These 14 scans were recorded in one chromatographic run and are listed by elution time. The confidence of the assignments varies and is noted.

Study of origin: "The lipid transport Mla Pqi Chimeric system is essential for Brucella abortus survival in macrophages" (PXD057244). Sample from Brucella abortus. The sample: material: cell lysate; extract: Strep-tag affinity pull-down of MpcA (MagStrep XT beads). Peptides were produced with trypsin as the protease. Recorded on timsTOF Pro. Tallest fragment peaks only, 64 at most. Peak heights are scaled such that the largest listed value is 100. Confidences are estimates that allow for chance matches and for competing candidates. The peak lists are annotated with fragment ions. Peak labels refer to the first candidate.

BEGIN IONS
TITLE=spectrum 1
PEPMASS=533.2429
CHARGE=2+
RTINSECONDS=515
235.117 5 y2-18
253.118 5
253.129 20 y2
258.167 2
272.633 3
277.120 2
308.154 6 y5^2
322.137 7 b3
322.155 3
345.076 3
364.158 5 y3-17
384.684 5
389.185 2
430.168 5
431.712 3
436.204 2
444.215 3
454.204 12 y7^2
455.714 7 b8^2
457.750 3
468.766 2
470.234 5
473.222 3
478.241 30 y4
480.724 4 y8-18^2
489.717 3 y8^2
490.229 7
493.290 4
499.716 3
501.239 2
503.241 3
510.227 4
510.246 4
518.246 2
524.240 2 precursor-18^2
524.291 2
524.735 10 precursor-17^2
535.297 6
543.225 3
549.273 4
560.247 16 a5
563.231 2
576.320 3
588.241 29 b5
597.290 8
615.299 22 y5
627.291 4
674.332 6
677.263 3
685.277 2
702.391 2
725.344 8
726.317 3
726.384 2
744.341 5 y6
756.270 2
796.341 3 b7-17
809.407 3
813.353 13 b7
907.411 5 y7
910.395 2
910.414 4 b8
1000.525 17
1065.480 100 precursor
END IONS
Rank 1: SAYEHPQPH
Confidence: very strong, 99%
Modified residues: none
Molecular formula: C47H64N14O15
Species: Brucella abortus

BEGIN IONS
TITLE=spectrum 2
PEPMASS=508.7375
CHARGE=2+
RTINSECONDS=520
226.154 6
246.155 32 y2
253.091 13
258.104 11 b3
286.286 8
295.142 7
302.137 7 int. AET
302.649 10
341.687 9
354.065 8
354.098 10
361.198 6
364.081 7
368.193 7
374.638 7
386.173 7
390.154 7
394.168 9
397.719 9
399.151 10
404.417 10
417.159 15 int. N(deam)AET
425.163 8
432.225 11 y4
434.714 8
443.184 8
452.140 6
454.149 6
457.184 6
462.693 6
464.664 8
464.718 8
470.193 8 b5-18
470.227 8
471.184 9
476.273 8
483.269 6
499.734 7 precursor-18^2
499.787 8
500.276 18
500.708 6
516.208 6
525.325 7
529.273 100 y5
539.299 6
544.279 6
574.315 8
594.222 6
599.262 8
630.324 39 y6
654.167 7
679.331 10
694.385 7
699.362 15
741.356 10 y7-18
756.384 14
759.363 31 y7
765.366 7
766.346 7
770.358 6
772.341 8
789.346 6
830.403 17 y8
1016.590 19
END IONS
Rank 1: AN(deam)AETPADAR
Confidence: very strong, 98%
Modified residues: deamidation on N2
Molecular formula: C40H65N13O18
Species: Brucella abortus

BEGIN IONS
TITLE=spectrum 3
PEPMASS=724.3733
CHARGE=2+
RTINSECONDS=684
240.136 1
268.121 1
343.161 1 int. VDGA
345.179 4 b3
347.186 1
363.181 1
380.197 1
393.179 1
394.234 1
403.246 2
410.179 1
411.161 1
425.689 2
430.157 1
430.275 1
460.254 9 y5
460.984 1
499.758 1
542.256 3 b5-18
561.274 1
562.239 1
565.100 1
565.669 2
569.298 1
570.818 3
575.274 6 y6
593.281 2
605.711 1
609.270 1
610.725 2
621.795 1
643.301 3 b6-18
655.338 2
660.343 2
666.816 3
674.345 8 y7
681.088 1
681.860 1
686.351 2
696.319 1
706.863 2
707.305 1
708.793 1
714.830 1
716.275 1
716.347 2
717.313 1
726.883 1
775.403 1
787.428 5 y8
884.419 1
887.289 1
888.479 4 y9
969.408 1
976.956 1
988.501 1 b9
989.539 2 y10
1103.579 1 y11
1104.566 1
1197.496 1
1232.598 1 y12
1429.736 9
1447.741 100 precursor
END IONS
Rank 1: SKENTTIVDGAGQK
Confidence: very strong, 99%
Modified residues: none
Molecular formula: C59H102N18O24
Species: Brucella abortus

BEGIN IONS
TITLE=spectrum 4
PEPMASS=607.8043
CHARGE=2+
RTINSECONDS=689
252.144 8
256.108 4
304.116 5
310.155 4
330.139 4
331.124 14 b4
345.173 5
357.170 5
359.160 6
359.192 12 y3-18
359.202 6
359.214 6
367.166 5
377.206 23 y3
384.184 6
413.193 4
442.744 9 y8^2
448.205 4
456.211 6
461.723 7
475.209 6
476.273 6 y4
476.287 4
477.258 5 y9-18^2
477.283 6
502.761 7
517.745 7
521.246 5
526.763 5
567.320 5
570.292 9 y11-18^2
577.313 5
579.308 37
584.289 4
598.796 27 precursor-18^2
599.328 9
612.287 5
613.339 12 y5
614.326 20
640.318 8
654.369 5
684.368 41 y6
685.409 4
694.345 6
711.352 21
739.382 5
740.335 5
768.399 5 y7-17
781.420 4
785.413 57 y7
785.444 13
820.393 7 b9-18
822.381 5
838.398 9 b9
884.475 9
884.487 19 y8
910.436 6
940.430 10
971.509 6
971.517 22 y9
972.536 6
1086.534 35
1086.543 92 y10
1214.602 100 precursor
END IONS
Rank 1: GAN(deam)SVTAHVETK
Confidence: very strong, 99%
Modified residues: deamidation on N3
Molecular formula: C50H83N15O20
Species: Brucella abortus

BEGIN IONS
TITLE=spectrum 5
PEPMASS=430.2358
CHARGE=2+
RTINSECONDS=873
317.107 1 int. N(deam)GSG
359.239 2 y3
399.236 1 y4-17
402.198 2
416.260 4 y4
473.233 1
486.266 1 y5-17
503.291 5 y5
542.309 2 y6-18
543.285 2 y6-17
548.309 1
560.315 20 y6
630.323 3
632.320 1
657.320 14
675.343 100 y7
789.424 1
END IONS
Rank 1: AIN(deam)GSGIAR
Confidence: very strong, 99%
Modified residues: deamidation on N3
Molecular formula: C35H62N12O13
Species: Brucella abortus

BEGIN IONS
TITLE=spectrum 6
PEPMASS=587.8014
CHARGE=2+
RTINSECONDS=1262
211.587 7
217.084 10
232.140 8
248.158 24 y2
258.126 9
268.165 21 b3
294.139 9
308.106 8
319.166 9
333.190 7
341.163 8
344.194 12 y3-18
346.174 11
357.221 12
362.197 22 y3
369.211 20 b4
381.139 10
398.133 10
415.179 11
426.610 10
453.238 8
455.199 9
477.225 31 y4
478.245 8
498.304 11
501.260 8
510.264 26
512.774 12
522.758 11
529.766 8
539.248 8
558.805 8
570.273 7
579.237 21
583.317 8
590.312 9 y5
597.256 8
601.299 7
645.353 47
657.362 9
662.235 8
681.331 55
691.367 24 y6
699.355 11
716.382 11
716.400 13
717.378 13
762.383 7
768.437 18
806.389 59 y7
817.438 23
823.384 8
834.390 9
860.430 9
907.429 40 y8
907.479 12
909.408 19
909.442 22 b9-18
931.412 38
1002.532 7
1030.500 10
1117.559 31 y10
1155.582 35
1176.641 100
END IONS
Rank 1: GPLTDTIN(deam)NTK
Confidence: strong, 85%
Alternative assignments: GPLTDTINN(deam)TK [very weak, 10%]
Modified residues: deamidation on N8
Molecular formula: C49H83N13O20
Species: Brucella abortus

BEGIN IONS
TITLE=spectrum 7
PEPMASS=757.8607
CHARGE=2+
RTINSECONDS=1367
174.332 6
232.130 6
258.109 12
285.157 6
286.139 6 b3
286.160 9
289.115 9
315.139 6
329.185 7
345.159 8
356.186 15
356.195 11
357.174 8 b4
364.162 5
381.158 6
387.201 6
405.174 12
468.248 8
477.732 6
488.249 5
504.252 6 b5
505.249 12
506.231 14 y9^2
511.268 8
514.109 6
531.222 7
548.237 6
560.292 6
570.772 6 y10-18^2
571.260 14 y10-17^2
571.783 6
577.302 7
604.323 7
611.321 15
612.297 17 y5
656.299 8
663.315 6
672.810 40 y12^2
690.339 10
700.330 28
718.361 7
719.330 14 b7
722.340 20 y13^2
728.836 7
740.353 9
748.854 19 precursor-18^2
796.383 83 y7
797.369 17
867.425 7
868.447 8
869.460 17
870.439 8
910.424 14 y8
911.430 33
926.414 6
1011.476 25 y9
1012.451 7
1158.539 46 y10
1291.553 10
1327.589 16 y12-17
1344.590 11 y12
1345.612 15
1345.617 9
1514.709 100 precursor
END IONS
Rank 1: AVN(deam)AFTNPSTNSYK
Confidence: strong, 95%
Modified residues: deamidation on N3
Molecular formula: C66H99N17O24
Species: Brucella abortus

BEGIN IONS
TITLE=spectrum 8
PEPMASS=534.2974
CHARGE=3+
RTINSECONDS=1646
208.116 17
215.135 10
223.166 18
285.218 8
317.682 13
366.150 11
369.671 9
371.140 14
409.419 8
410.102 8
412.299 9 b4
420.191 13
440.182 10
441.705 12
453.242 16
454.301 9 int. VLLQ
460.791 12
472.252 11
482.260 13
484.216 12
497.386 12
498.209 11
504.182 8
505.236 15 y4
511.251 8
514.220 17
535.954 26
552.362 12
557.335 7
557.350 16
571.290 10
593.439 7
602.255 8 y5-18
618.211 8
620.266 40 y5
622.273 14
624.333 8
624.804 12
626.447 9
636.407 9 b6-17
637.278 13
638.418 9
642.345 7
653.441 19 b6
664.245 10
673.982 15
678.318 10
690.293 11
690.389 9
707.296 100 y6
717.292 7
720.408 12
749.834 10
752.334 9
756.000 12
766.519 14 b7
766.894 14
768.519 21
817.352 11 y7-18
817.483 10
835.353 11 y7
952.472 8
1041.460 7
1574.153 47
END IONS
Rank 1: KAVLLQLQSN(deam)DQSR
Confidence: strong, 90%
Modified residues: deamidation on N10
Molecular formula: C67H117N21O24
Species: Brucella abortus

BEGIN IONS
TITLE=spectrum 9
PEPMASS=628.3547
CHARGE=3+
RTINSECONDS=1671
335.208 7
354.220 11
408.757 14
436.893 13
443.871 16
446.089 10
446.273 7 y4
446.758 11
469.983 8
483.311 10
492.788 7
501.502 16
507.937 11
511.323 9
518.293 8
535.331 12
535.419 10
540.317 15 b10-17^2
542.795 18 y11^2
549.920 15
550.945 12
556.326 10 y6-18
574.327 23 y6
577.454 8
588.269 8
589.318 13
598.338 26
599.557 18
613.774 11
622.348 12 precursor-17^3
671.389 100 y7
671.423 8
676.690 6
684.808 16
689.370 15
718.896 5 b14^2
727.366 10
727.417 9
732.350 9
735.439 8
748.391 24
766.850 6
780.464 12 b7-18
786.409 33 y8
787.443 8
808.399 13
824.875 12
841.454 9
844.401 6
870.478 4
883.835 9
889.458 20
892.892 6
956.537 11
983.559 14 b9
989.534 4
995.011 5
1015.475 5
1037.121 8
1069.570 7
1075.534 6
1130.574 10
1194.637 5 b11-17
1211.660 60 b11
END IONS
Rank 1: EKLKGEIQGIDPGAGLTR at M+1
Confidence: strong, 90%
Modified residues: none
Molecular formula: C81H140N24O27
Species: Brucella abortus

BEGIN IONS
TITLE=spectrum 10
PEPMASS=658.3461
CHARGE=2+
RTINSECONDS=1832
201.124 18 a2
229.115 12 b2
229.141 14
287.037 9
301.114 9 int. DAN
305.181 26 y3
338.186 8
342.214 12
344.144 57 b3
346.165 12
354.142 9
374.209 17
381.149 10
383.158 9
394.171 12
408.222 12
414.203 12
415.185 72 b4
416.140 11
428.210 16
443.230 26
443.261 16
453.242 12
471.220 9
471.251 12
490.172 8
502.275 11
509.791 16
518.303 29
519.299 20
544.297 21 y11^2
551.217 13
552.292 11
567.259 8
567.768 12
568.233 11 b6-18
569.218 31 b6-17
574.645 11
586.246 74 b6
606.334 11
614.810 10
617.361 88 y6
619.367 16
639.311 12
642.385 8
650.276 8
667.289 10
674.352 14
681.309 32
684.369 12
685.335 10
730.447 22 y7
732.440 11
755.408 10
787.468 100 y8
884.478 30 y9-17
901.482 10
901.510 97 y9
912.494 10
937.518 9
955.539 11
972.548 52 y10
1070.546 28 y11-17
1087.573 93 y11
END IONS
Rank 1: DIDANGIVNVSAK
Confidence: very strong, 99%
Modified residues: none
Molecular formula: C55H94N16O21
Species: Brucella abortus

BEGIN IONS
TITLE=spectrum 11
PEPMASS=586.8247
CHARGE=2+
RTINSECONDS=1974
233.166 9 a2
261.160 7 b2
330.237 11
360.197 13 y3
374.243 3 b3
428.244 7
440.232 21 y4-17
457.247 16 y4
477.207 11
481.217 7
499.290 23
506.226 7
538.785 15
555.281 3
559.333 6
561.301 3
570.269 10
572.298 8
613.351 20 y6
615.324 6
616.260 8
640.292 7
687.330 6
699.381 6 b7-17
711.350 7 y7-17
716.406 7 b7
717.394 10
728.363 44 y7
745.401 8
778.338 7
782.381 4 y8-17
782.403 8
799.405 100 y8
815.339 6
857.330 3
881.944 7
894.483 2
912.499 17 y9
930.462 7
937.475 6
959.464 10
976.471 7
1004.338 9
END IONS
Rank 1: FLIAN(deam)GVPANR
Confidence: very strong, 98%
Modified residues: deamidation on N5
Molecular formula: C53H85N15O15
Species: Brucella abortus

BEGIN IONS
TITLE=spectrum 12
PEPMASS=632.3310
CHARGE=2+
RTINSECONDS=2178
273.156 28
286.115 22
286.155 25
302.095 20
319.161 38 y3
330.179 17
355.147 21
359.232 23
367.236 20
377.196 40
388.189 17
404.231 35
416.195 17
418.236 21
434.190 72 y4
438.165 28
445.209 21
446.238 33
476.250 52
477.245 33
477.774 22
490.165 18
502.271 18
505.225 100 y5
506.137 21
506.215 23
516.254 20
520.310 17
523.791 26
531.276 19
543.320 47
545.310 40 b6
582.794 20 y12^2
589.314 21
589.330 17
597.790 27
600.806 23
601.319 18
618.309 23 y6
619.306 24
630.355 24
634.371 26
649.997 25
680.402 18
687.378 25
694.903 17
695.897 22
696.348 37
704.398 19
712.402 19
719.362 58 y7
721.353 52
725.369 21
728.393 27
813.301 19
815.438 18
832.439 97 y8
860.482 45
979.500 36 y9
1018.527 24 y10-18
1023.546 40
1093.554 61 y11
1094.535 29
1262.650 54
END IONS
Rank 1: VAGGFLTIAN(deam)DGK
Confidence: very strong, 99%
Modified residues: deamidation on N10
Molecular formula: C56H90N14O19
Species: Brucella abortus

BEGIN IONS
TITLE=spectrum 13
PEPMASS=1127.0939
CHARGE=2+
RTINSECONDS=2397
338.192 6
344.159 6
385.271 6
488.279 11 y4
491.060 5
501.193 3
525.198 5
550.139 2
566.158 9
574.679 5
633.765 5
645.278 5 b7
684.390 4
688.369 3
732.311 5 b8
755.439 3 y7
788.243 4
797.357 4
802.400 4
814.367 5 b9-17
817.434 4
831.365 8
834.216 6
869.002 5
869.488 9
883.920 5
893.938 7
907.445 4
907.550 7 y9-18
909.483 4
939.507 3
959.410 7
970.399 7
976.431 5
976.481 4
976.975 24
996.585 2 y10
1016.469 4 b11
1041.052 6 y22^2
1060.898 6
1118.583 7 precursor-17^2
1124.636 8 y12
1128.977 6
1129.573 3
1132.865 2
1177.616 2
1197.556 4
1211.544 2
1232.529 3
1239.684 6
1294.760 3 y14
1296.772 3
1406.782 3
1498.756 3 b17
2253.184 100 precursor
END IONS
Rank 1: TATN(deam)GQASVQGLGAAGLAPVAIER
Confidence: moderate, 80%

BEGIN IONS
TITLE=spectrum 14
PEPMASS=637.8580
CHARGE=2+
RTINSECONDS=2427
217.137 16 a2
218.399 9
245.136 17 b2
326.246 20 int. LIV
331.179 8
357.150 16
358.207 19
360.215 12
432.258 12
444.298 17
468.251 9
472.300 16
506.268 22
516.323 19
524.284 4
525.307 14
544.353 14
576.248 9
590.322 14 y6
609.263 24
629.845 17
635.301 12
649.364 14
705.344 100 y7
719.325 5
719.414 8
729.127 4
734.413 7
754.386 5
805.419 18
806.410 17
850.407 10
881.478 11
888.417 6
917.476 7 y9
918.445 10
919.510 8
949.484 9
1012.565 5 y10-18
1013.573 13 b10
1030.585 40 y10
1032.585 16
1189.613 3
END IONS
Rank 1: IMLIVN(deam)GTLGDK
Confidence: weak, 55%